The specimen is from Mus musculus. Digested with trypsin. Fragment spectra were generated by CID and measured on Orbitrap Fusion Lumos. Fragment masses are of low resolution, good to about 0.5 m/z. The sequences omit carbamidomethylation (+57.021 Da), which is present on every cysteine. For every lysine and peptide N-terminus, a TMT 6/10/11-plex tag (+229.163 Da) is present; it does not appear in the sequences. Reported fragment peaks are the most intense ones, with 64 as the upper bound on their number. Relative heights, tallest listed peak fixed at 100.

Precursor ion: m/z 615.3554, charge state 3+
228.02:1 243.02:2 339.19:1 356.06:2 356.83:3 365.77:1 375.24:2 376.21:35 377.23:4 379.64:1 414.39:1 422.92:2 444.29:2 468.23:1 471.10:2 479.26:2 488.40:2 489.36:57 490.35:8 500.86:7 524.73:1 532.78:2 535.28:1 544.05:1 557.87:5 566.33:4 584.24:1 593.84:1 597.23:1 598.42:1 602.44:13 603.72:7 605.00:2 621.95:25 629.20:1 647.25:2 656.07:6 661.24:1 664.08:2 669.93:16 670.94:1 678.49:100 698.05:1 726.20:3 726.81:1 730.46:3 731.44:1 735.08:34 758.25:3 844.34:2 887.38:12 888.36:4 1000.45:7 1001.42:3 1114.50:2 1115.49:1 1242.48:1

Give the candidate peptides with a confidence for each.
* VANDEELNQLLK: 99%

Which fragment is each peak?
{"678.49": "b10²⁺", "489.36": "y2", "376.21": "y1", "735.08": "b11²⁺", "621.95": "b9²⁺", "602.44": "y3", "887.38": "b6", "490.35": "y2 iso1", "500.86": "b7²⁺", "1000.45": "b7", "557.87": "b8²⁺", "888.36": "b6 iso1", "377.23": "y1 iso1", "730.46": "y4", "1001.42": "b7 iso1", "444.29": "b6²⁺", "422.92": "y5²⁺", "1114.50": "b8", "731.44": "y4 iso1", "1115.49": "b8 iso1"}

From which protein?
Core histone macro-H2A.2 (Macroh2a2, Q8CCK0), residues 85 to 96 (shared; other genes: 1).

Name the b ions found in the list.
b6, b7, b8, b9, b10 and b11.

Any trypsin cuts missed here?
None.